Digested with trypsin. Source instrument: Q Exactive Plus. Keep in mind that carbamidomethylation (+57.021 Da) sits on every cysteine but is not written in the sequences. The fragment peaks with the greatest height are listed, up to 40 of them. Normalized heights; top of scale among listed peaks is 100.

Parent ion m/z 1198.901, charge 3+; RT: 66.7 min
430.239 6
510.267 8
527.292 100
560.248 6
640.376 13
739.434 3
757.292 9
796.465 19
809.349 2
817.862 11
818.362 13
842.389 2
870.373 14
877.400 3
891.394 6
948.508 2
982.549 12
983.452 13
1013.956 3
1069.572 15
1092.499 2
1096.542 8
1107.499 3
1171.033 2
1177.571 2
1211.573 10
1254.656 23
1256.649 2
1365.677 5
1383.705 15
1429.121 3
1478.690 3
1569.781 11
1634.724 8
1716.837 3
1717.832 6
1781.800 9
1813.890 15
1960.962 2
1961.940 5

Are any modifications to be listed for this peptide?
No.

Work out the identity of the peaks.
y4 430.239 | y5 +P 527.292 | y6 +I 640.376 | y7 +V 739.434 | y8 +G 796.465 | y9 +W 982.549 | y10 +S 1069.572 | y12 +GQ 1254.656 | y13 +E 1383.705 | y14 +W 1569.781 | y15 +F 1716.837 | y16 +P 1813.890 | y17 +F 1960.962 | b7 757.292 | b8 +I 870.373 | b9 +I 983.452 | b10 +I 1096.542 | b11 +D 1211.573 | b15 1634.724 | b15^2+ 817.862 | b16 +F 1781.800 | b16^2+ 891.394 | b20^2+ 1171.033 | y5-NH3 510.267 | y13-H2O 1365.677 | b15-NH3^2+ 809.349 | internal-PFWE 560.248 | b15^2+ M+1 818.362 | y15 M+1 1717.832

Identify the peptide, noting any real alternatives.
1) ATGETCHIIIDHNGDFPFWEGQSWGVIPPGTR (confident, 99%)

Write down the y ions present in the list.
y4, y5, y6, y7, y8, y9, y10, y12, y13, y14, y15, y16 and y17.